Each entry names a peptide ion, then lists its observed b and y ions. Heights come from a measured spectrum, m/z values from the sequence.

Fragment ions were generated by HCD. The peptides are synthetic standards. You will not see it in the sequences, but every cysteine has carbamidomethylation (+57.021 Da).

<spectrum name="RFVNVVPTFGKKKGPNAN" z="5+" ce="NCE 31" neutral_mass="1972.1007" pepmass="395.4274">
<mz>133.061 204.098 286.171 304.177 305.179 403.245 420.235 453.258 457.266 472.215 501.305 517.288 530.799 559.311 581.322 616.357 629.849 679.383 728.405 856.500 913.521 1060.590</mz>
<intensity>31 4 25 68 11 51 38 1 8 3 3 100 18 1 29 72 42 6 5 1 4 1</intensity>
<label>"y1" "y2" "y8³⁺" "b2" "y9³⁺" "b3" "y12³⁺" "y13³⁺" "b8²⁺" "y5" "b13³⁺" "b4" "y10²⁺" "b10²⁺" "y11²⁺" "b5" "y12²⁺" "y13²⁺" "y7" "y8" "y9" "y10"</label>
</spectrum>

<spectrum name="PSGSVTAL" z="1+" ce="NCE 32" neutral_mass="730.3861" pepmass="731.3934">
<mz>185.092 203.139 242.114 304.187 329.146 428.214 529.262 600.299</mz>
<intensity>15 6 32 6 100 44 29 25</intensity>
<label>"b2" "y2" "b3" "y3" "b4" "b5" "b6" "b7"</label>
</spectrum>

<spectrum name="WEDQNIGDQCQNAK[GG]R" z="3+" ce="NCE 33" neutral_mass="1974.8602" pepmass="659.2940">
<mz>175.119 316.129 417.257 431.156 445.717 488.294 509.746 559.215 567.259 595.770 602.337 652.312 673.258 709.334 730.395 786.342 890.426 958.390 1018.485 1133.512 1190.533 1303.617</mz>
<intensity>47 23 39 12 6 58 7 12 9 21 100 12 29 5 71 17 77 7 21 16 64 5</intensity>
<label>"y1" "b2" "y2" "b3" "y6²⁺" "y3" "y7²⁺" "b4" "y8²⁺" "y9²⁺" "y4" "y10²⁺" "b5" "y11²⁺" "y5" "b6" "y6" "b8" "y7" "y8" "y9" "y10"</label>
</spectrum>

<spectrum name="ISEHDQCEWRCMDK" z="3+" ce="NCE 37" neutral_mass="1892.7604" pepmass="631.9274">
<mz>147.113 201.123 262.140 393.180 448.199 553.211 582.252 592.736 656.765 709.312 714.279 782.808 890.845 895.391 1024.434 1184.465 1185.463 1312.523 1427.550</mz>
<intensity>100 36 47 13 32 36 15 28 13 47 69 87 40 61 21 56 31 37 57</intensity>
<label>"y1" "b2" "y2" "y3" "y6²⁺" "y4" "b5" "y8²⁺" "y9²⁺" "y5" "y10²⁺" "y11²⁺" "y13²⁺" "y6" "y7" "y8" "b9" "y9" "y10"</label>
</spectrum>